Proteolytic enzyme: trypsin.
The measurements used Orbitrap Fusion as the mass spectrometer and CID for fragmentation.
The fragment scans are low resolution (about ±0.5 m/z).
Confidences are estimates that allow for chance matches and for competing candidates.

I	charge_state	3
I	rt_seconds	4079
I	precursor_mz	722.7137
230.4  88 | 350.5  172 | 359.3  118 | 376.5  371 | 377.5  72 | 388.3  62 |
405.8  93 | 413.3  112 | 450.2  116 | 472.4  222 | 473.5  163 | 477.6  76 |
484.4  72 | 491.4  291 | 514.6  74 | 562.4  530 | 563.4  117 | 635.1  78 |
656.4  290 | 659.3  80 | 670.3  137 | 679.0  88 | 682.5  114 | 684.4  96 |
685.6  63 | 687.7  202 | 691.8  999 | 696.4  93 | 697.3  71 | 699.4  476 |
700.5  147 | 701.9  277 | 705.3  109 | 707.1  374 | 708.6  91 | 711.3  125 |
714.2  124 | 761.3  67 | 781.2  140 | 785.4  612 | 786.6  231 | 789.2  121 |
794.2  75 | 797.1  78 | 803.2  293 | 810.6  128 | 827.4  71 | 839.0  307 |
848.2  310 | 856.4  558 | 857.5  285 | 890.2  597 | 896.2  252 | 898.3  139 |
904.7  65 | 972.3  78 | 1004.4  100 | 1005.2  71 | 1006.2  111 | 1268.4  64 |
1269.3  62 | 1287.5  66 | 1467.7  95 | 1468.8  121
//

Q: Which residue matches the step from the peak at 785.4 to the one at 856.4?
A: The spacing comes out at 71.0. That corresponds to alanine (A), residue mass 71.0.

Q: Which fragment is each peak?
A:
- y4++, 350.5
- b1+ or y1-NH3+, 359.3
- y1+, 376.5
- y1+ 13C, 377.5
- b2+, 472.4
- b7++, 477.6
- y2+, 491.4
- y7++, 514.6
- y3+, 562.4
- y3+ 13C, 563.4
- b9++, 635.1
- b4+ or b10++, 670.3
- y10-H2O++ or y4-NH3+, 682.5
- y10++, 691.8
- y4+, 699.4
- y4+ 13C, 700.5
- b5+, 785.4
- b12++, 803.2
- y5-NH3+, 810.6
- y5+, 827.4
- y13++, 848.2
- b6+, 856.4
- b6+ 13C, 857.5
- b14++, 896.2
- y6+, 898.3
- y14++, 904.7
- b11+, 1467.7

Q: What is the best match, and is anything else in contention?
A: (tmt)-EIPTDAPWEAQHADK(tmt) [99%]

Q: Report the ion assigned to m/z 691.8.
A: At m/z 691.8 the ion is y10++, which denotes the last 10 residues (APWEAQHADK), charge 2+.